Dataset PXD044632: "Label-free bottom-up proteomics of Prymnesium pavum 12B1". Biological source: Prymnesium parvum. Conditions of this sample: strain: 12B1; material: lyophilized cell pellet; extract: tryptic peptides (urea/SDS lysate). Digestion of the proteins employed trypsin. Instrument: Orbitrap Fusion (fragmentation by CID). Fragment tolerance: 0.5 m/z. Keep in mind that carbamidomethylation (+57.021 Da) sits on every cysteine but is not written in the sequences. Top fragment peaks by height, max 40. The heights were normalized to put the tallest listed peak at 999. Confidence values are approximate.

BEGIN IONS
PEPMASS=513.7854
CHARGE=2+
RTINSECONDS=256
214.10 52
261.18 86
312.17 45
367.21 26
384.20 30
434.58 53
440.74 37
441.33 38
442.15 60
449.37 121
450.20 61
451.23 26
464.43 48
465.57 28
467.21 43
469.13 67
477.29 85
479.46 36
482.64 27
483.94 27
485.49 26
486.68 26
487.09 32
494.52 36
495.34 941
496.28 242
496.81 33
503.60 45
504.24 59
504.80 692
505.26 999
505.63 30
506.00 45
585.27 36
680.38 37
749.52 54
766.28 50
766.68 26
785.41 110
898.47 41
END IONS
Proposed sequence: QLAARPENK
Estimated probability: 99%
Modified residues: none; Mass error: -5.4 ppm; Species: Prymnesium parvum; Neutral mass: 1025.556 Da
Peak identities: 261.18 (y2), 487.09 (y4), 785.41 (y7), 898.47 (y8), 384.20 (b4), 766.28 (b7), 469.13 (y4-H2O), 367.21 (b4-NH3), 749.52 (b7-NH3), 214.10 (a2), 504.80 (prec-H2O^2)